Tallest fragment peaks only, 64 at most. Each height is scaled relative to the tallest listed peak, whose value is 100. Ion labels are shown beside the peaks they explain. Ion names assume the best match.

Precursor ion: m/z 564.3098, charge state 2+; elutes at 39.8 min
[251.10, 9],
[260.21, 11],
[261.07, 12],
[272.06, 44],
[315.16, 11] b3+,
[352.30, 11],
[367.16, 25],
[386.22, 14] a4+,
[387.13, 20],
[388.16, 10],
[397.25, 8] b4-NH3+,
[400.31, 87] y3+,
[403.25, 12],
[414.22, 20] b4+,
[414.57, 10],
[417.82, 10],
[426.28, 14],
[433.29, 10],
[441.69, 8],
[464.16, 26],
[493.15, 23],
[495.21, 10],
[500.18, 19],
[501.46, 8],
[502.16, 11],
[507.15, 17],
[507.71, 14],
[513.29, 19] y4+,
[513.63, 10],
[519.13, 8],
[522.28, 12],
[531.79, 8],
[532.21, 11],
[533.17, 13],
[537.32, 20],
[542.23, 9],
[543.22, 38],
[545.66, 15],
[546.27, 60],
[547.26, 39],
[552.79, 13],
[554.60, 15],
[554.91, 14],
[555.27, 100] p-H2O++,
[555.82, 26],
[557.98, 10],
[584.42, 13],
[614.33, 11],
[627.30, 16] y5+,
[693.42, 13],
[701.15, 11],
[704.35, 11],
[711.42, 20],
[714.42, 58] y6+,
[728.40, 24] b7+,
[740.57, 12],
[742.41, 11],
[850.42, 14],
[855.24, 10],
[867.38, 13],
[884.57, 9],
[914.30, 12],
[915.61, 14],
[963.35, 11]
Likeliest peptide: LSNVSNLPQR (secure, 99%)
Formula: C47H82N16O16 | Theoretical neutral mass: 1126.6095 Da | Mass error: -3.9 ppm | Intensity explained: 30% | Order not fixed by the main ion series: L1-N3, P8-R10

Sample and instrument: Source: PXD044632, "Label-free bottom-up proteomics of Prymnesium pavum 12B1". Species of origin: Prymnesium parvum. Recorded for this sample: strain: 12B1; material: lyophilized cell pellet; extract: tryptic peptides (urea/SDS lysate). Digestion of the proteins employed trypsin. Mass spectrometer Orbitrap Fusion, fragmentation CID. The fragment scans are low resolution (about ±0.5 m/z).